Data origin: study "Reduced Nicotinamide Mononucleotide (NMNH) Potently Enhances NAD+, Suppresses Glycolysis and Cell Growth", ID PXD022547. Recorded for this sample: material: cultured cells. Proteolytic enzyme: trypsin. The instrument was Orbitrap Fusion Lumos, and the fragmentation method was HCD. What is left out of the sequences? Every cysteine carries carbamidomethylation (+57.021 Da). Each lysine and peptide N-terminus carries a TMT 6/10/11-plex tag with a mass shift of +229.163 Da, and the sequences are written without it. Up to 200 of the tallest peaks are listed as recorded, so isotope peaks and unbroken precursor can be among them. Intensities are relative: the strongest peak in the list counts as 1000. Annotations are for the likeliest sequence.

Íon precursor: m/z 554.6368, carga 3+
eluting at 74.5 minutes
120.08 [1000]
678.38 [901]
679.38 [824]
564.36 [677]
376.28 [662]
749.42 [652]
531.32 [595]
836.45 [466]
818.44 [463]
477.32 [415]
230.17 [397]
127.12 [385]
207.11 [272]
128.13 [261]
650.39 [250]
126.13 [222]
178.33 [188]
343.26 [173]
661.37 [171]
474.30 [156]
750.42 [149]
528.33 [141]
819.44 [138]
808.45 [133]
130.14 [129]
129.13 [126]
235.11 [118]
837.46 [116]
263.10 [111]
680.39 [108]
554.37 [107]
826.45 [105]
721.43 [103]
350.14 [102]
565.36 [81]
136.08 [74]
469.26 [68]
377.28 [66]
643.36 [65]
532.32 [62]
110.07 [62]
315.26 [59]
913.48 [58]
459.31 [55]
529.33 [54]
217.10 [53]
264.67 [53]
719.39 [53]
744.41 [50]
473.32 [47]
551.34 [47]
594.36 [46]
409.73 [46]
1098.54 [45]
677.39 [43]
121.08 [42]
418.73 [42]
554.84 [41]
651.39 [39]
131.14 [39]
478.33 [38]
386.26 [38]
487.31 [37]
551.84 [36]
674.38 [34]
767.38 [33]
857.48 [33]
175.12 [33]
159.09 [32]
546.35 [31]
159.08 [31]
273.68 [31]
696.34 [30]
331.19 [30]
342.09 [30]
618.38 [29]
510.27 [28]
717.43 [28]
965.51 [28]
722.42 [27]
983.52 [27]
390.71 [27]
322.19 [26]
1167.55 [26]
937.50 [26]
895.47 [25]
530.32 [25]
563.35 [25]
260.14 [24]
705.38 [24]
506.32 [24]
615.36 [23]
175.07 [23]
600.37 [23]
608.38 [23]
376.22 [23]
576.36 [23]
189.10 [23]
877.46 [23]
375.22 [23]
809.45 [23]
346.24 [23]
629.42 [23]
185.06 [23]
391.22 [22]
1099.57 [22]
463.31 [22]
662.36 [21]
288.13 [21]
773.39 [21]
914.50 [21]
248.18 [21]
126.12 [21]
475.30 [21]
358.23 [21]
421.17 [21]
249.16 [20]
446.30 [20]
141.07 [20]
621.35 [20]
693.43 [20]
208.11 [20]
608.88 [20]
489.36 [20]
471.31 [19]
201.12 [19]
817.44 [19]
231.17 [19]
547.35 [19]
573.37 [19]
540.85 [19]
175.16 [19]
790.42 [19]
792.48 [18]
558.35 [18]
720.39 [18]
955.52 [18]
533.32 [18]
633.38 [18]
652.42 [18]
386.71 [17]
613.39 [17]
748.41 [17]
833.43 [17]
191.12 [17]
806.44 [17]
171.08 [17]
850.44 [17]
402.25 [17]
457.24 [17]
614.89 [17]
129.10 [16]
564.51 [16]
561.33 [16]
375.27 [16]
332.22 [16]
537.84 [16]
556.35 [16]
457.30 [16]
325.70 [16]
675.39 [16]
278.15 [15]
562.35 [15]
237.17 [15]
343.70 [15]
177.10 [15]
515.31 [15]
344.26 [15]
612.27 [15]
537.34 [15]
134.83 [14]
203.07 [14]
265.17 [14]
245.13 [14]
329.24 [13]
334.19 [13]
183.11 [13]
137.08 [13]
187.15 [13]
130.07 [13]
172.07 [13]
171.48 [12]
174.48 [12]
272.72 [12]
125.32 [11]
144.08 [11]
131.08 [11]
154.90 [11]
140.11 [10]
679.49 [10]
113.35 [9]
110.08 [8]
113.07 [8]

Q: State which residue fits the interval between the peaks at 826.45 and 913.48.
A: Observed difference: 87.03. Matching residue: serine (S). Residue mass: 87.03.

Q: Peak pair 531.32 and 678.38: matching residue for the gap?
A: The separation is 147.06, consistent with phenylalanine (F) at residue mass 147.07.

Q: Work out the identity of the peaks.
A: [(376.28, "y1 +K"), (477.32, "y2 +T"), (564.36, "y3 +S"), (826.45, "y5 +FD"), (913.48, "y6 +S"), (457.24, "y6 2+"), (343.26, "b1 +L"), (474.30, "b2 +M"), (531.32, "b3 +G"), (678.38, "b4 +F"), (749.42, "b5 +A"), (836.45, "b6 +S"), (983.52, "b7 +F"), (1098.54, "b8 +D"), (459.31, "y2-H2O"), (546.35, "y3-H2O"), (273.68, "y3-H2O 2+"), (661.37, "y4-H2O"), (662.36, "y4-NH3"), (331.19, "y4-H2O 2+"), (895.47, "y6-H2O"), (818.44, "b6-H2O"), (965.51, "b7-H2O"), (315.26, "a1"), (446.30, "a2"), (650.39, "a4"), (721.43, "a5"), (955.52, "a7"), (131.08, "internal-AS-CO"), (141.07, "internal-AS-H2O"), (159.08, "internal-AS"), (175.07, "internal-DS-CO"), (185.06, "internal-DS-H2O"), (203.07, "internal-DS"), (207.11, "internal-SF-CO"), (217.10, "internal-SF-H2O"), (235.11, "internal-SF"), (263.10, "internal-FD"), (350.14, "internal-SFD"), (421.17, "internal-ASFD"), (120.08, "Imm-F"), (230.17, "whole tag"), (126.12, "tag reporter"), (126.13, "tag reporter"), (127.12, "tag reporter"), (128.13, "tag reporter"), (129.13, "tag reporter"), (130.14, "tag reporter"), (131.14, "tag reporter"), (121.08, "Imm-F isotope"), (208.11, "internal-SF-CO isotope"), (231.17, "whole tag isotope"), (344.26, "b1 isotope"), (377.28, "y1 isotope"), (475.30, "b2 isotope"), (478.33, "y2 isotope"), (532.32, "b3 isotope"), (533.32, "b3 2nd isotope"), (565.36, "y3 isotope"), (651.39, "a4 isotope"), (722.42, "a5 isotope"), (750.42, "b5 isotope"), (819.44, "b6-H2O isotope"), (837.46, "b6 isotope")]

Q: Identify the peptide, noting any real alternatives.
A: LMGFASFDSTK (prob. 0.99)

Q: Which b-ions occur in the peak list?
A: b1, b2, b3, b4, b5, b6, b7 and b8.